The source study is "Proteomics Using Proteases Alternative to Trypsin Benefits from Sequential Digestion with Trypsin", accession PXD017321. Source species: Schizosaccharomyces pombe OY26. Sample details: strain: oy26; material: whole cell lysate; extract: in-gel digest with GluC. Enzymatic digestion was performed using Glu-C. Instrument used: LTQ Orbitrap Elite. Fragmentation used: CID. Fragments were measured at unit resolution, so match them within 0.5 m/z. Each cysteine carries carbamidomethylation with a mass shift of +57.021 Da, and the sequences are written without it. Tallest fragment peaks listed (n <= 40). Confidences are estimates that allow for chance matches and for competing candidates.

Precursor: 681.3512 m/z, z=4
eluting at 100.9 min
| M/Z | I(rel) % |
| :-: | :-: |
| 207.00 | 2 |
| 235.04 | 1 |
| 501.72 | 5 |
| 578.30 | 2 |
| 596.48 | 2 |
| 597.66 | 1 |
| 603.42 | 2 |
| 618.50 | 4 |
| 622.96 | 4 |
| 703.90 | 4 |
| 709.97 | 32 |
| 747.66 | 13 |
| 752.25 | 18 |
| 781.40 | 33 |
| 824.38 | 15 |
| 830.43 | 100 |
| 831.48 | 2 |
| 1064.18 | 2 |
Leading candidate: AYFTLPNGDKIPSIGLGTWRSGKDE
Assignment confidence: 90%
Modified residues: none
Calculated monoisotopic mass: 2721.3762 Da
Precursor error: -0.2 ppm
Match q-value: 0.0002
Organism: Schizosaccharomyces pombe
Stretches of unproven order: A1-Y2, P6-I11, P12-I14, G15-E25
Identified fragments: 235.04 = b2 | 501.72 = y14 3+ | 596.48 = b5 | 603.42 = y11 2+ | 709.97 = y20 3+ | 747.66 = y21 3+ | 752.25 = y14 2+ | 781.40 = y22 3+ | 824.38 = y23-H2O 3+ | 830.43 = y23 3+ | 1064.18 = y20 2+